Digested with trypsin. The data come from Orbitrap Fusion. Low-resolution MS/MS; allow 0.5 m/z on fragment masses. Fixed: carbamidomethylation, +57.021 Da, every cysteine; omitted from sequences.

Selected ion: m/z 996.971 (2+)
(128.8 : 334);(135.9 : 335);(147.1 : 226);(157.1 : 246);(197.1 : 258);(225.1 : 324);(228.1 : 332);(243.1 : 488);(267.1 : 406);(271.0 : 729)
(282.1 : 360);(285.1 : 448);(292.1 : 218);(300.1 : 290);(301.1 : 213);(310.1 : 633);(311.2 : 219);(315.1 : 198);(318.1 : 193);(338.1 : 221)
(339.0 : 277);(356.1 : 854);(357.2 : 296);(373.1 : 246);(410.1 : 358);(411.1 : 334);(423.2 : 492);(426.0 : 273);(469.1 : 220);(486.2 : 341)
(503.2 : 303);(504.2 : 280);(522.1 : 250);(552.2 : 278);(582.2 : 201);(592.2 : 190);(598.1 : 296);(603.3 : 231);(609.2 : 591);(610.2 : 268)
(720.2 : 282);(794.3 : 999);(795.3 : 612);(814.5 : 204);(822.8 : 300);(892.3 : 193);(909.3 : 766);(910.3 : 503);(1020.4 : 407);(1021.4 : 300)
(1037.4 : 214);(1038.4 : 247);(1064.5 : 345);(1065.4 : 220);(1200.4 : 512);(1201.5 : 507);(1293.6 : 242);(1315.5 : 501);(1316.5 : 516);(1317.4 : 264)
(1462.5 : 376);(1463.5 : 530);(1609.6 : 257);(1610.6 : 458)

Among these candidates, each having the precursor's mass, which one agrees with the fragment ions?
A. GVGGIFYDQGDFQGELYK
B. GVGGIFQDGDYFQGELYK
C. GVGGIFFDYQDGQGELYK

Pick C, GVGGIFFDYQDGQGELYK.

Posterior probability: 0.99
Peaks accounted for: 147.1: y(1) | 310.1: y(2) | 423.2: y(3) | 552.2: y(4) | 609.2: y(5) | 794.3: y(7) | 909.3: y(8) | 1037.4: y(9) | 1200.4: y(10) | 1315.5: y(11) | 1462.5: y(12) | 1609.6: y(13) | 157.1: b(2) | 271.0: b(4) | 292.1: y(2)-H2O | 592.2: y(5)-NH3 | 720.2: y(6)-NH3 | 892.3: y(8)-NH3 | 243.1: a(4) | 356.1: a(5) | 503.2: a(6) | 135.9: imm Y | 610.2: y(5) isotope | 795.3: y(7) isotope | 910.3: y(8) isotope | 1316.5: y(11) isotope